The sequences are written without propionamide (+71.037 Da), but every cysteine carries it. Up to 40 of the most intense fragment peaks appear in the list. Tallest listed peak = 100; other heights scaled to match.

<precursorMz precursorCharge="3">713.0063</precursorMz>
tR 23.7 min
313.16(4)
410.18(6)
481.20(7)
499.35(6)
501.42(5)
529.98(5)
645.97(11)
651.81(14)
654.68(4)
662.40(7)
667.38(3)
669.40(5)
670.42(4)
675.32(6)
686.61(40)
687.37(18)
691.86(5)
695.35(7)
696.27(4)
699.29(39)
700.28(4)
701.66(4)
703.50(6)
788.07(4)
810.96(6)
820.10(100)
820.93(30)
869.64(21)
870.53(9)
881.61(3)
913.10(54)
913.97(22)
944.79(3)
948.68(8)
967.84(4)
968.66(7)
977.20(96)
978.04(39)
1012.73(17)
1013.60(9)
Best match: IAGASVPAHAGM(+15.99)GPGGQGGQGMGR - 90%
Mods: oxidation on M12 | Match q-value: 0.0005
Peak assignments: b4 at 313.16 | b6-H2O at 481.20 | b6 at 499.35 | y11^2+ at 501.42 | y12^2+ at 529.98 | b15^2+ at 645.97 | y22^3+ at 651.81 | y7 at 662.40 | y18^2+ at 820.10 | y19^2+ at 869.64 | y20^2+ at 913.10 | y21^2+ at 948.68 | y22^2+ at 977.20 | y23^2+ at 1012.73

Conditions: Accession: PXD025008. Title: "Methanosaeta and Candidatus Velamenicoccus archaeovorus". Experimental condition: run type: fraction series; organism: Methanosaeta and Candidatus Velamenicoccus archaeovorus (enrichment culture); material: cells; medium: methanogenic medium with limonene as carbon source; extract: 10 000 S pellet (10kS cells); fraction: gel slice 10. Proteins were proteolysed with trypsin. These are CID spectra acquired on LTQ Orbitrap Velos. Fragments were measured at unit resolution, so match them within 0.5 m/z.